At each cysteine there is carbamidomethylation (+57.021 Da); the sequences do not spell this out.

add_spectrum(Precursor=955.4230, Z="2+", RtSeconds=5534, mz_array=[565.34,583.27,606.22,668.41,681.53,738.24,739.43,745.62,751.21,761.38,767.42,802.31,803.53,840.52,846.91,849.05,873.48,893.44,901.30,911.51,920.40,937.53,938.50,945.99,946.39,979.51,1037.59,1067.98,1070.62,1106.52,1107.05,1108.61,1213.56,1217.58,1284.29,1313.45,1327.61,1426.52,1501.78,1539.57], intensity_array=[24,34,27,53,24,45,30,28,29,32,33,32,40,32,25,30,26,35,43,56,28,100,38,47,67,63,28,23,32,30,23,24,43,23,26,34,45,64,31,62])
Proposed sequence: GVDVIVNDVDDCAEFDK
Match confidence: strong
Mods: only the fixed ones
Calculated monoisotopic mass: 1908.8411 Da
Mass error: -5.1 ppm
Matched intensity: 32%
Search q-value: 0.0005
From protein: RGS domain-containing protein (AB1Y20_021435, A0AB34JM30)
Organism: Prymnesium parvum
Measured neutral mass: 1908.831 Da
Order not fixed by the main ion series: G1-V4, D8-V9, D10-E14, F15-K17
Interpreted peaks: 565.34 is b6-18, 583.27 is b6, 751.21 is y6-18, 893.44 is b9-18, 911.51 is b9, 946.39 is precursor-18^2+, 1213.56 is y10, 1327.61 is y11, 1426.52 is y12, 1501.78 is b14, 1539.57 is y13

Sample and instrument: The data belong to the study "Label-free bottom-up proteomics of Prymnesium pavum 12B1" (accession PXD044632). In terms of species, the sample is from Prymnesium parvum. The sample: strain: 12B1; material: lyophilized cell pellet; extract: tryptic peptides (urea/SDS lysate). The protease here was trypsin. The measurements used Orbitrap Fusion as the mass spectrometer and CID for fragmentation. Fragment masses are of low resolution, good to about 0.5 m/z.